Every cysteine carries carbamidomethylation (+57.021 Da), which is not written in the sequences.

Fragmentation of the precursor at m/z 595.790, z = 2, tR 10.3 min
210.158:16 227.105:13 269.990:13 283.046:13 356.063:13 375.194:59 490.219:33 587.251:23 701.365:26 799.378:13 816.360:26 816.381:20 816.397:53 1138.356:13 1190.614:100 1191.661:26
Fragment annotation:
y3 +AER 375.194
y4 +D 490.219
b7 701.365
b8 +D 816.381
y5-18 587.251
Interpretation: RLTSAGDDAER, 0.60 / something else, 0.40

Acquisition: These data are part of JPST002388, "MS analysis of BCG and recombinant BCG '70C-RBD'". Conditions of this sample: organism: Mycobacterium bovis BCG; medium: Sauton medium; extract: SDS-PAGE gel band, in-gel trypsin digest. Protein cleavage by trypsin. The instrument in this experiment was TripleTOF 5600.